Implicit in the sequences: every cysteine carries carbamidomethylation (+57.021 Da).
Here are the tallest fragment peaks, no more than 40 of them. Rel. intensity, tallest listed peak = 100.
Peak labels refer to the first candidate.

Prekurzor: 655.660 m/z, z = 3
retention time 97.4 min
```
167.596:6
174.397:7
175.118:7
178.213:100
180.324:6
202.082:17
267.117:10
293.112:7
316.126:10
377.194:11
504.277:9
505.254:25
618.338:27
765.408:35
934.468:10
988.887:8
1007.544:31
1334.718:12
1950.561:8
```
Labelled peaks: 175.118 [y1], 377.194 [y3], 505.254 [y4], 618.338 [y5], 765.408 [y6], 1007.544 [y7], 504.277 [y7²⁺], 1334.718 [y10], 202.082 [b2], 316.126 [b3]
What it could be:
1. SNNWEDLVK[+114.0429]FLQMAR, almost certain
Molecular formula: C86H133N25O26S
Explained intensity: 53%
Bond coverage: 9 of 14
Source protein: Clathrin heavy chain 2 (CLTCL1, P53675)
Precursor neutral mass: 1963.958 Da
Order not fixed by the main ion series: S1-N2, W4-E5, D6-V8, M13-A14

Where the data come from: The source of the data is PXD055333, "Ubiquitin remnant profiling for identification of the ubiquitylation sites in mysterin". Organism: Homo sapiens. Recorded for this sample: strain: HEK293T; material: cells; genotype: mysterin RING finger mutant (H4014N) overexpression; extract: K-ε-GG ubiquitin remnant peptide enrichment. Digestion: trypsin. Instrument: Orbitrap Fusion Lumos (fragmentation by HCD).